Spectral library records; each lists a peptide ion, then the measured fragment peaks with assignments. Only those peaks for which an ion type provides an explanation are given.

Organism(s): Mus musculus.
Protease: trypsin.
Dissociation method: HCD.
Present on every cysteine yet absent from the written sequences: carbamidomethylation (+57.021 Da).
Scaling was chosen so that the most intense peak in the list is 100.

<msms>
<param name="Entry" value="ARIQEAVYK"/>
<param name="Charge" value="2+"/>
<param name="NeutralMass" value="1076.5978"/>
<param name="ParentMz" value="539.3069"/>
<peak_mz>101.071 101.108 102.055 112.087 129.102 130.086 136.076 143.118 147.113 171.113 201.087 211.119 228.145 235.144 242.150 258.108 290.664 291.155 292.165 293.149 299.669 310.176 313.234 324.203 329.145 335.187 341.229 371.192 409.244 441.292 442.229 452.261 469.288 480.281 495.274 570.335 581.303 598.330 641.372 652.339 669.367 740.441 751.409 768.435 850.464 903.504 931.499</peak_mz>
<i>3 3 5 2 73 56 100 3 71 1 2 19 7 4 3 3 1 2 10 5 10 54 1 3 2 9 3 3 4 2 3 2 10 4 1 11 4 50 20 5 85 97 1 87 3 42 21</i>
<annotation>"imm. Q" "imm. K" "imm. E" "imm. R-NH3" "y1-H2O" "y1-NH3" "imm. Y" "int AV-CO" "y1" "int AV" "int EA" "b2-NH3" "b2" "b4++" "int IQ" "int QE" "b5-H2O++" "b5-NH3++" "y2-H2O" "y2-NH3" "b5++" "y2" "a3" "b3-NH3" "int QEA" "b6++" "b3" "int IQE" "y3" "a4" "int IQEA" "b4-NH3" "b4" "y4" "y8-NH3++" "a5" "b5-NH3" "b5" "a6" "b6-NH3" "b6" "a7" "b7-NH3" "b7" "y7" "a8" "b8"</annotation>
</msms>
Confidence in the match: 99%

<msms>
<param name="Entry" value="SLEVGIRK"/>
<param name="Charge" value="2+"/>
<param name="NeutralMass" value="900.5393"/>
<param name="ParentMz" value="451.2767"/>
<peak_mz>102.055 112.087 129.102 130.086 143.118 147.113 171.113 173.128 183.113 201.123 211.108 215.139 225.123 229.118 237.163 243.134 286.140 286.187 286.697 303.214 327.214 330.165 342.213 351.218 407.760 416.297 426.282 456.292 473.319 555.362 572.387 683.419 684.406 701.430</peak_mz>
<i>6 2 20 8 3 7 2 100 5 33 2 3 1 1 2 3 1 4 1 2 2 7 10 1 1 2 2 4 29 2 32 6 3 44</i>
<annotation>"imm. E" "imm. R-NH3" "y1-H2O" "y1-NH3" "int GI-CO" "y1" "int GI" "a2" "b2-H2O" "b2" "int EV-H2O" "int LE-CO" "int LE-H2O" "int EV" "y4++" "int LE" "int EVG" "y2-NH3" "y5++" "y2" "int GIR" "b3" "y6-H2O++" "y6++" "y7++" "y3" "int VGIR" "y4-NH3" "y4" "y5-NH3" "y5" "y6-H2O" "y6-NH3" "y6"</annotation>
</msms>
Confidence in the match: 99%

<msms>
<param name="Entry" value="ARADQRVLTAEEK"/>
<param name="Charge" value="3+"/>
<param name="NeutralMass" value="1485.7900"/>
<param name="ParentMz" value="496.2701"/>
<peak_mz>101.071 102.055 112.087 129.103 130.087 147.113 211.119 228.146 258.145 276.156 282.157 299.183 341.175 349.689 387.186 397.184 399.223 414.210 455.766 476.238 506.290 528.793 537.302 541.807 577.286 606.329 670.848 671.349 681.343 690.368 780.410 893.499</peak_mz>
<i>7 38 5 88 61 50 24 10 42 17 3 5 6 10 4 3 3 100 5 3 13 3 21 20 4 50 9 10 9 4 8 5</i>
<annotation>"imm. Q" "imm. E" "imm. R-NH3" "y1-H2O" "y1-NH3" "y1" "b2-NH3" "b2" "y2-H2O" "y2" "b3-NH3" "b3" "b6-NH3++" "b6++" "y3-H2O" "b4-NH3" "b7++" "b4" "b8++" "y4" "b9++" "y9-NH3++" "y9++" "b10++" "y5" "b11++" "b12++" "b12++ 13C" "b6-NH3" "y6" "b7-NH3" "b8-NH3"</annotation>
</msms>
Confidence in the match: 99%

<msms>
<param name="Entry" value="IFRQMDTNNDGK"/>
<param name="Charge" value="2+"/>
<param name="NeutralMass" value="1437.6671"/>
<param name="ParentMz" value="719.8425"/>
<peak_mz>101.071 101.108 104.053 112.087 120.081 129.102 130.086 147.113 186.124 187.108 202.083 204.134 216.098 229.095 230.077 233.165 261.160 301.151 319.161 344.120 400.234 416.178 417.260 433.204 528.293 530.222 545.320 547.249 630.278 631.267 648.295 648.365 663.297 676.361 710.837 711.326 763.323 774.358 791.387 864.436 874.422 877.344 892.433 978.476 1005.403 1006.477 1092.521 1120.517 1161.496 1218.512 1235.548 1292.568</peak_mz>
<i>2 3 2 7 19 71 33 39 19 9 2 100 3 1 2 22 9 8 28 2 2 8 22 12 3 2 8 2 2 3 14 13 2 14 3 9 3 3 82 3 3 2 7 5 4 25 5 12 2 2 25 7</i>
<annotation>"imm. Q" "imm. K" "imm. M" "imm. R-NH3" "imm. F" "y1-H2O" "y1-NH3" "y1" "y2-H2O" "y2-NH3" "int ND-CO" "y2" "int TN" "int NN" "int ND" "a2" "b2" "y3-H2O" "y3" "int NND" "b3-NH3" "y4-NH3" "b3" "y4" "b4-NH3" "y5-NH3" "b4" "y5" "y6-H2O" "y6-NH3" "y6" "a5" "y11++" "b5" "prec-H2O++" "prec-NH3++" "y7" "b6-NH3" "b6" "a7" "b7-H2O" "y8-NH3" "b7" "a8" "y9-NH3" "b8" "a9" "b9" "y10-NH3" "b10-NH3" "b10" "b11"</annotation>
</msms>
Confidence in the match: 99%

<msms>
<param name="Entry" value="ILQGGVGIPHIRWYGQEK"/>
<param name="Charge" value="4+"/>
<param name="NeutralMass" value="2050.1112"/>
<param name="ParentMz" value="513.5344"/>
<peak_mz>101.071 102.055 110.072 129.102 130.086 136.076 147.113 159.092 199.181 214.119 227.175 258.145 271.140 276.155 438.563 461.235 504.304 593.330 608.813 648.333 648.830 657.341 742.395 742.896 966.479 1079.561 1313.675</peak_mz>
<i>21 6 27 63 35 10 45 13 53 6 12 15 13 8 11 8 5 20 19 5 9 100 10 11 9 12 22</i>
<annotation>"imm. Q" "imm. E" "imm. H" "y1-H2O" "y1-NH3" "imm. Y" "y1" "imm. W" "a2" "int GGV" "b2" "y2-H2O" "int GGVG" "y2" "y10+++" "y4" "int PHIR" "int HIRW" "y9++" "y10-H2O++" "y10-NH3++" "y10++" "y12++" "y12++ 13C" "y7" "y8" "y10"</annotation>
</msms>
Confidence in the match: 99%

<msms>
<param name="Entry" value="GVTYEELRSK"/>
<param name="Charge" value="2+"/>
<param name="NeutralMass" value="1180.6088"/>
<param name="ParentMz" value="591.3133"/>
<peak_mz>129.102 130.086 136.076 147.113 157.097 234.145 240.135 258.145 372.205 390.245 403.198 462.742 503.330 513.269 528.277 614.363 632.372 743.407 761.414 906.468 924.479 1008.497 1025.526</peak_mz>
<i>100 16 24 25 27 5 14 15 4 4 2 8 20 5 3 2 23 8 49 2 28 3 23</i>
<annotation>"a2" "y1-NH3" "imm. Y" "y1" "b2" "y2" "b3-H2O" "b3" "y6-H2O++" "y3" "b4-H2O" "y7++" "y4" "y8++" "int EELR" "y5-H2O" "y5" "y6-H2O" "y6" "y7-H2O" "y7" "y8-NH3" "y8"</annotation>
</msms>
Confidence in the match: 99%